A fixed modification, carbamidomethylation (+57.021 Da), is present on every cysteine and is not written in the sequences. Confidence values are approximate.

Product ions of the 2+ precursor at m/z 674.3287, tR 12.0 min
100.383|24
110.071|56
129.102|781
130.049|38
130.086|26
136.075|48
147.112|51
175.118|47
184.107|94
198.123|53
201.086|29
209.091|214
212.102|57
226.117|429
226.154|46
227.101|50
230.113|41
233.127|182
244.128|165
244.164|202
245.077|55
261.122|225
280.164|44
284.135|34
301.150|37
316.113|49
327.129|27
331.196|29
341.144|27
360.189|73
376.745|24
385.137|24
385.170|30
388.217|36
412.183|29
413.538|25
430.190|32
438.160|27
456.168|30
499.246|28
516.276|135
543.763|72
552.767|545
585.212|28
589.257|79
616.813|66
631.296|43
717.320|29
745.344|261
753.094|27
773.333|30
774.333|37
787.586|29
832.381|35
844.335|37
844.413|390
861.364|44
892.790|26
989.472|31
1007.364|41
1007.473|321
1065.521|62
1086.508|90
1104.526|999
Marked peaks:
147.112: y1
244.164: y2
331.196: y3
388.217: y4
516.276: y5
631.296: y6
745.344: y7
844.413: y8
1007.473: y9
1104.526: y10
552.767: y10++
616.813: y11++
244.128: b2
832.381: b7
129.102: y1-H2O
130.086: y1-NH3
226.154: y2-H2O
499.246: y5-NH3
989.472: y9-H2O
1086.508: y10-H2O
543.763: y10-H2O++
226.117: b2-H2O
227.101: b2-NH3
233.127: int PY-CO
261.122: int PY
360.189: int PYV
589.257: int PYVND
717.320: int PYVNDQ
136.075: immonium Y
Interpretation: DKPYVNDQGSPK (prob. 0.99)
Mods: none
Elemental formula: C58H90N16O21
Calculated monoisotopic mass: 1346.6466 Da
Backbone bonds with an ion: 11 of 11
Neutral mass: 1346.643 Da
Order taken from the database: none

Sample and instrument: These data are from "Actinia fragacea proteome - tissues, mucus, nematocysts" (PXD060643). The sample was prepared from Actinia fragacea. Digestion: trypsin. Instrument of acquisition: Q Exactive HF.